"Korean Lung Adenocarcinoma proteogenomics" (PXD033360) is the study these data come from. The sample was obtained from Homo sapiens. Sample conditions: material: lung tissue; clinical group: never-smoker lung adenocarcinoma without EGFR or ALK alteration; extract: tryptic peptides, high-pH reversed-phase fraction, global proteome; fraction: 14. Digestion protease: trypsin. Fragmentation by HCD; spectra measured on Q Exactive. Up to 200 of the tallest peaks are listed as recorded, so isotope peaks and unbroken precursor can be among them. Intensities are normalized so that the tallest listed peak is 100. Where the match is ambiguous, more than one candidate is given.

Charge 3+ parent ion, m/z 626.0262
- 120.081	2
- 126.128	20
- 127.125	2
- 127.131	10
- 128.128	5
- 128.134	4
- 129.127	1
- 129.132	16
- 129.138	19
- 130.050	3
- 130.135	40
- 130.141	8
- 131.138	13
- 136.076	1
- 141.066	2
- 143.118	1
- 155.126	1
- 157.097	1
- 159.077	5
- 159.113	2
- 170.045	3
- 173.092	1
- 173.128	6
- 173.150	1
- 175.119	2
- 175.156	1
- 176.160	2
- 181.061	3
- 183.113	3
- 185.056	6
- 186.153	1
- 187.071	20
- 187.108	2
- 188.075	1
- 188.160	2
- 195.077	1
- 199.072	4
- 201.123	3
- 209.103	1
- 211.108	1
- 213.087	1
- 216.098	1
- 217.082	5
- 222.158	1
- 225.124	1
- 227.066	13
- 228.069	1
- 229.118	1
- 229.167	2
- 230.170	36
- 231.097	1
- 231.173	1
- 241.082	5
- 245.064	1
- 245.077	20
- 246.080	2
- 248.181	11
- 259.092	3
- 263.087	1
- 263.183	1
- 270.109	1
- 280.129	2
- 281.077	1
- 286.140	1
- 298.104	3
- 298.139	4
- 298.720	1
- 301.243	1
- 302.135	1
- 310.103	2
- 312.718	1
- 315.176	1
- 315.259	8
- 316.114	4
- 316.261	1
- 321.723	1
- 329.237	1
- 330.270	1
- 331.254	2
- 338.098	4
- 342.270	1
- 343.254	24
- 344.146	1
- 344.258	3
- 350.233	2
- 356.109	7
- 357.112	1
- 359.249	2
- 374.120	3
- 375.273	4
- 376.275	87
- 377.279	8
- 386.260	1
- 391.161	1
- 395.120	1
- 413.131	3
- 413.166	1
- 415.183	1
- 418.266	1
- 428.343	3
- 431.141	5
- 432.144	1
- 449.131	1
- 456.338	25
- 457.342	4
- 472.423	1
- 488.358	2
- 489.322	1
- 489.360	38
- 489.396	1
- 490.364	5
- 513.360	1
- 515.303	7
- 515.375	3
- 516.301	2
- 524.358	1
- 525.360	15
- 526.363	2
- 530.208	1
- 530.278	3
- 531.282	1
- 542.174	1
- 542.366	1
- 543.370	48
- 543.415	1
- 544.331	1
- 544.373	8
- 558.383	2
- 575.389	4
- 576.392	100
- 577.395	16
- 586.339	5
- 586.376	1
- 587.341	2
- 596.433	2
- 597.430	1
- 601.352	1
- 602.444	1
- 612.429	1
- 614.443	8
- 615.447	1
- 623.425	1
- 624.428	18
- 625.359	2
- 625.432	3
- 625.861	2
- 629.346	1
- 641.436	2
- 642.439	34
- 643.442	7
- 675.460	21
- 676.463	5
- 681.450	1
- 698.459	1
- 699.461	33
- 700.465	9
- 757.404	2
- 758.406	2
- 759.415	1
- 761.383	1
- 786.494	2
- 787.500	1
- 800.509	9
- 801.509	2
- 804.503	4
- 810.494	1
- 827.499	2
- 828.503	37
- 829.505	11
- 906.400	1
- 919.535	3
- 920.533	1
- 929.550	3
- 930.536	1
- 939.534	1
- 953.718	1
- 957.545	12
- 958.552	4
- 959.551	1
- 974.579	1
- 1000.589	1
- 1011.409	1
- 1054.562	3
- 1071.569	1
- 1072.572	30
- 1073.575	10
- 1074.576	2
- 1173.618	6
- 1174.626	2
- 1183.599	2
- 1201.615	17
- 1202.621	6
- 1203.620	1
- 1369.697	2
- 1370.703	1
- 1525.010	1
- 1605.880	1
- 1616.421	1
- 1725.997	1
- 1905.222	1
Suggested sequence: (+229.16)-ILSVGEEDEVSIK(+229.16), probability 0.99
Modifications: a TMT 6/10/11-plex tag on the N-terminus and a TMT 6/10/11-plex tag on K13
Monoisotopic mass: 1875.0607 Da
Precursor mass error: -2.1 ppm
Cleavages seen: 12 of 12
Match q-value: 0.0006
Source protein: GDP-L-fucose synthase (GFUS, Q13630)
Residues: 241-253
Species: Homo sapiens
Neutral mass: 1875.057 Da
Termini: one end was not made by the enzyme
Ions assigned: 376.28 y1 | 489.36 y2 | 576.39 y3 | 675.46 y4 | 804.50 y5 | 919.54 y6 | 343.25 b1 | 456.34 b2 | 543.37 b3 | 642.44 b4 | 699.46 b5 | 828.50 b6 | 957.55 b7 | 1072.57 b8 | 1201.62 b9 | 359.25 y1-NH3 | 558.38 y3-H2O | 786.49 y5-H2O | 525.36 b3-H2O | 681.45 b5-H2O | 810.49 b6-H2O | 939.53 b7-H2O | 1054.56 b8-H2O | 1183.60 b9-H2O | 1369.70 b11-H2O | 315.26 a1 | 428.34 a2 | 515.38 a3 | 614.44 a4 | 800.51 a6 | 929.55 a7 | 1173.62 a9 | 157.10 int(VG) | 159.08 int(GE-CO) | 159.11 int(SV-CO) | 173.13 int(LS-CO) | 183.11 int(LS-H2O) | 187.07 int(GE) | 187.11 int(SV) | 201.12 int(LS) | 211.11 int(EV-H2O) | 217.08 int(ED-CO) | 227.07 int(ED-H2O) | 229.12 int(EV) | 231.10 int(EE-CO) | 241.08 int(EE-H2O) | 245.08 int(ED) | 259.09 int(EE) | 286.14 int(VGE) | 298.10 int(GEE-H2O) | 316.11 int(GEE) | 344.15 int(DEV) | 356.11 int(EED-H2O) | 374.12 int(EED) | 415.18 int(VGEE) | 431.14 int(GEED) | 230.17 tag ion | 126.13 reporter | 127.13 reporter | 127.13 reporter | 128.13 reporter | 128.13 reporter | 129.13 reporter | 129.13 reporter | 129.14 reporter | 130.14 reporter | 130.14 reporter | 131.14 reporter | 188.08 int(GE) 13C | 228.07 int(ED-H2O) 13C | 231.17 tag ion 13C | 246.08 int(ED) 13C | 316.26 a1 13C | 344.26 b1 13C | 357.11 int(EED-H2O) 13C | 377.28 y1 13C | 432.14 int(GEED) 13C | 457.34 b2 13C | 490.36 y2 13C | 526.36 b3-H2O 13C | 544.37 b3 13C | 577.40 y3 13C | 615.45 a4 13C | 643.44 b4 13C | 676.46 y4 13C | 700.47 b5 13C | 787.50 y5-H2O 13C | 801.51 a6 13C | 829.51 b6 13C | 920.53 y6 13C | 958.55 b7 13C | 959.55 b7 13C2 | 1073.58 b8 13C | 1074.58 b8 13C2 | 1174.63 a9 13C | 1202.62 b9 13C | 1203.62 b9 13C2 | 1370.70 b11-H2O 13C